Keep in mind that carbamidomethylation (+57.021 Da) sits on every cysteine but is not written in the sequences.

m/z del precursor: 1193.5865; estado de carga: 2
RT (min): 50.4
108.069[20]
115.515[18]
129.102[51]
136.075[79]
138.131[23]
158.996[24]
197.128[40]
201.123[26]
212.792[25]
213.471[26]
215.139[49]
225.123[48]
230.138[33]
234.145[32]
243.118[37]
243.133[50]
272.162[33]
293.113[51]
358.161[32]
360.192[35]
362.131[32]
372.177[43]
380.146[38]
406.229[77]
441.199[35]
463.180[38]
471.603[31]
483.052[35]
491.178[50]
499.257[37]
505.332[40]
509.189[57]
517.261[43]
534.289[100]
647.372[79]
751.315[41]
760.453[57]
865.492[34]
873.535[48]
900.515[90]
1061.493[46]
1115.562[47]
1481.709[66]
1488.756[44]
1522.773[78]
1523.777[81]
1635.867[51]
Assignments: 129.102 y1-H2O; 136.075 Imm-Y; 201.123 internal IS; 215.139 a2; 225.123 b2-H2O; 243.133 b2; 293.113 internal YE; 362.131 internal ESY-H2O; 372.177 b3; 380.146 internal ESY; 406.229 y4; 441.199 b4-H2O; 509.189 internal ESYE; 517.261 y5-NH3; 534.289 y5; 647.372 y6; 751.315 b6; 760.453 y7; 873.535 y8; 1522.773 y14; 1523.777 y14 iso1; 1635.867 y15
Sequence: EIESYEISDDGQFILIQTGTK [0.90]
Elemental formula: C105H164N24O39
Monoisotopic mass: 2385.1588 Da
Precursor error: -0.1 ppm
Share of listed intensity explained: 57%
Cleavages seen: 9 of 20
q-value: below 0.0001
From protein: Dipeptidyl peptidase IV (dpp-IV, Q6L872)
Protein positions: 88-108
Species: Prevotella intermedia
Measured neutral mass: 2385.158 Da
Order not fixed by the main ion series: E1-I2, S4-E6, S8-F13, T18-K21

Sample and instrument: Origin (species): Prevotella intermedia ATCC 25611 = DSM 20706. Conditions of this sample: strain: ATCC 25611. Protease: trypsin. For these measurements the instrument was Orbitrap Fusion Lumos.